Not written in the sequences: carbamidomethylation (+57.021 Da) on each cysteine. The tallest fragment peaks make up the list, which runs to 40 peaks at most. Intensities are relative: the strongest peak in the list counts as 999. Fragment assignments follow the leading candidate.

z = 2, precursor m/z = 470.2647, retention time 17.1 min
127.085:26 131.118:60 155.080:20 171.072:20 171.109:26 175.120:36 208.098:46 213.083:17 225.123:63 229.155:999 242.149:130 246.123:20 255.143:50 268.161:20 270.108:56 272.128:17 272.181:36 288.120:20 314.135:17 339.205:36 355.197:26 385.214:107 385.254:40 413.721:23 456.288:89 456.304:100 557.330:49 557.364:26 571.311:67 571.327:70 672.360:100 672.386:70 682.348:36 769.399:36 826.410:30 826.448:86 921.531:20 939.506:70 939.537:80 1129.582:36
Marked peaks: {"175.120": "y1 +R", "385.254": "y3 +LP", "456.288": "y4 +A", "571.327": "y5 +D", "672.360": "y6 +T", "385.214": "y7(2+) +P", "826.448": "y8 +G", "413.721": "y8(2+)", "171.109": "b2 +LG", "268.161": "b3 +P", "255.143": "y2-NH3", "270.108": "int TDA-H2O", "288.120": "int TDA", "314.135": "int PTD"}
Proposed peptides: {"LGPTDALPR": 0.99}
Formula: C41H70N12O13; Monoisotopic mass: 938.5185 Da; Mass error: -3.9 ppm; Bonds covered: 7 of 8; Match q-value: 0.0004; Neutral mass: 938.515 Da; Residues the ladder does not order: L7-P8

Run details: The study checks expression of a recombinant fusion protein (MPB70 C-terminal region with the SARS-CoV-2 spike receptor-binding domain) in Mycobacterium bovis BCG. Culture filtrate and cell lysate of parental BCG and recombinant BCG 70C-RBD were separated by SDS-PAGE, and bands near 40 and 60 kDa were analysed by LC-MS/MS. The digestion used trypsin. Instrument | TripleTOF 5600.